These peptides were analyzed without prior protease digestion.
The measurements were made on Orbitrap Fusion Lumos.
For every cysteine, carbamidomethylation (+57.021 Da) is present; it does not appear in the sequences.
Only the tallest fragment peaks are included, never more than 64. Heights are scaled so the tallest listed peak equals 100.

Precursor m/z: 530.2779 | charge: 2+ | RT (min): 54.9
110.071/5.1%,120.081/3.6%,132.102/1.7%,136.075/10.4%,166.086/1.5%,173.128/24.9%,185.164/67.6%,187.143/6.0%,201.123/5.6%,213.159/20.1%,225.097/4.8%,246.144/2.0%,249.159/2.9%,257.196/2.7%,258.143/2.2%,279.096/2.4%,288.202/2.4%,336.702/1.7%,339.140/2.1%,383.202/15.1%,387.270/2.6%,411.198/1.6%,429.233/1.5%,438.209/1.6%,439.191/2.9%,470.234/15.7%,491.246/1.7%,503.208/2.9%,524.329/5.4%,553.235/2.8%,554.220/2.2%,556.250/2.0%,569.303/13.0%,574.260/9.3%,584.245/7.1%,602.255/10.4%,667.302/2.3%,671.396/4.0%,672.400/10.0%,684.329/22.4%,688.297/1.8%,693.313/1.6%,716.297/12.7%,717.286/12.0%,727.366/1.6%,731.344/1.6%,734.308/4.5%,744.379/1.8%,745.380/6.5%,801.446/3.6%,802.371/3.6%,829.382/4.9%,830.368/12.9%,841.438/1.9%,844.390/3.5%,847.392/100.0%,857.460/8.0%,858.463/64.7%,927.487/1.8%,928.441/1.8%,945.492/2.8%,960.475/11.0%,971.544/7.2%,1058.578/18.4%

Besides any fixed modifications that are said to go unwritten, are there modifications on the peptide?
The answer is no.

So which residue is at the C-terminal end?
Residue: leucine or isoleucine (L/I).

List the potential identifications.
{"VIYDVSHNI": "99%"}

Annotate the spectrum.
y1: 132.102
y2: 246.144
y3: 383.202
y4: 470.234
y5: 569.303
y6: 684.329
y7: 847.392
y8: 960.475
b2: 213.159
b4: 491.246
b8: 928.441
y6-NH3: 667.302
y7-H2O: 829.382
y7-NH3: 830.368
a2: 185.164
int(SH): 225.097
int(YD): 279.096
int(SHN): 339.140
int(VSHN): 438.209
int(DVSH): 439.191
imm H: 110.071
imm Y: 136.075
Probable co-eluting peptide: SLGEFHVRL, charge 2, m/z 529.29; its peaks: b2 201.123, b3 258.143, y2 288.202, y3 387.270, y4 524.329, y5 671.396, y7 857.460